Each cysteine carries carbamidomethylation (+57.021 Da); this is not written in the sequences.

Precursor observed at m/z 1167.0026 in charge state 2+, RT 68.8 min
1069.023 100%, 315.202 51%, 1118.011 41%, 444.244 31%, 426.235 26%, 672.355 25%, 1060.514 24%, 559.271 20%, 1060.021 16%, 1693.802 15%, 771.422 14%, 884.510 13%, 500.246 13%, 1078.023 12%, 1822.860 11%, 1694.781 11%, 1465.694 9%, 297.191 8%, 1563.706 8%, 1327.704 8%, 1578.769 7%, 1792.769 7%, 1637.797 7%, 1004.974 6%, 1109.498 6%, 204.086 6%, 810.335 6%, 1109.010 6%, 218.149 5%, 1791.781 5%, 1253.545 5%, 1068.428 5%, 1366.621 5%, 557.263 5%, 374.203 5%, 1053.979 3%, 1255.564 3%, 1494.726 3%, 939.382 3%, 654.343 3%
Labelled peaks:
y2 218.149
y3 315.202
y4 444.244
y5 559.271
y6 672.355
y7 771.422
y8 884.510
y12 1327.704
b5 500.246
b6 557.263
y3-H2O 297.191
y4-H2O 426.235
y6-H2O 654.343
b17-H3PO4 1791.781
prec-H3PO4 2+ 1118.011
b17-H3PO4 isotope 1792.769
Suggested sequence: KGNAEGS(ph)S(ph)DEEGKLVIDEPAK (99%)
Formula: C90H151N25O43P2
Mass error: +1.4 ppm
Bonds covered: 10 of 20
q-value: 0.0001
Residues whose order the peaks leave open: K1-E5, S7-D9, E10-K13, A20-K21

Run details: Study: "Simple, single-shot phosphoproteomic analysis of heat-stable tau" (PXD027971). The study's record names Macaca mulatta and Rattus norvegicus. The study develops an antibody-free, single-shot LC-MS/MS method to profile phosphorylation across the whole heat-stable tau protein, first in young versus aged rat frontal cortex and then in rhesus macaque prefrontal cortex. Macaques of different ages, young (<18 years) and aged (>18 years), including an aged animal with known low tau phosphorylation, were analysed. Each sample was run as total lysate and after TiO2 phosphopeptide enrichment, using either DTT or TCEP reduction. The sample: material: dorsolateral prefrontal cortex; time: 7 years of age; age group: young; extract: heat-stable fraction, TiO2 phosphopeptide enrichment. The digest was prepared with trypsin. MS instrument: Q Exactive.